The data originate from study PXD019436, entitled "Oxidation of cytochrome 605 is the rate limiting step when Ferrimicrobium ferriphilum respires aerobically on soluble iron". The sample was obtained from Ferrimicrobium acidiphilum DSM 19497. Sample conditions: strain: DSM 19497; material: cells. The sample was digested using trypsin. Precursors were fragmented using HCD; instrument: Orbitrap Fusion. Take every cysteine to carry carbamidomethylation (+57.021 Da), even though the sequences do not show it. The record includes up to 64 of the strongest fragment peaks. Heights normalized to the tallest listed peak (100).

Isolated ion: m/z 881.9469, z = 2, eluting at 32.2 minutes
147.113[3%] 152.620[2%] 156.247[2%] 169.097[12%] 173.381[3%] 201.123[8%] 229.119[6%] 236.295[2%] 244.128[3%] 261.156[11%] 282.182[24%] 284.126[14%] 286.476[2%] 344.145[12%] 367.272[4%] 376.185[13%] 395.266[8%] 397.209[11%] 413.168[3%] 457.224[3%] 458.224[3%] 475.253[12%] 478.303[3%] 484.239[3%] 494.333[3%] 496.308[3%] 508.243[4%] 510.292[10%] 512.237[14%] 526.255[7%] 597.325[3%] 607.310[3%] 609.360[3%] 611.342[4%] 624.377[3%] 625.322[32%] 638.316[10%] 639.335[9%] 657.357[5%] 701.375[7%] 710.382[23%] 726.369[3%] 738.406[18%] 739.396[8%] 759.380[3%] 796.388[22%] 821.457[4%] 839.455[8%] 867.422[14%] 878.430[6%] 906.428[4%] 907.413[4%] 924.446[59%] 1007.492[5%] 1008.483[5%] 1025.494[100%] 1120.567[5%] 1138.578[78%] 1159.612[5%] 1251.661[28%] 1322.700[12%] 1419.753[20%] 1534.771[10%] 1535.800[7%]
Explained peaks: y_1 = 147.113, int(PA) = 169.097, a_2 = 201.123, b_2 = 229.119, y_2-NH3 = 244.128, y_2 = 261.156, int(PAL) = 282.182, int(DPA) = 284.126, b_3 = 344.145, y_3 = 376.185, int(PALL) = 395.266, int(DPAL) = 397.209, int(EDPA) = 413.168, y_4-NH3 = 458.224, y_4 = 475.253, a_5 = 484.239, b_5 = 512.237, a_6 = 597.325, b_6-H2O = 607.310, b_6 = 625.322, y_5 = 638.316, y_14-H2O++ = 701.375, y_14++ = 710.382, b_7 = 738.406, y_15-NH3++ = 759.380, y_7 = 796.388, b_8 = 839.455, y_8 = 867.422, y_9-H2O = 906.428, y_9-NH3 = 907.413, y_9 = 924.446, y_10-H2O = 1007.492, y_10 = 1025.494, y_11-H2O = 1120.567, y_11 = 1138.578, y_12 = 1251.661, y_13 = 1322.700, y_14 = 1419.753, y_15 = 1534.771
Suggested sequence: VEDPALLTGAGTYVDNK
Match probability: 99%
Also possible: none
Share of listed intensity explained: 85%
Backbone bonds with an ion: 14 of 16
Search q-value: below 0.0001
Species: Ferrimicrobium acidiphilum
Order taken from the database: V1-E2, G11-T12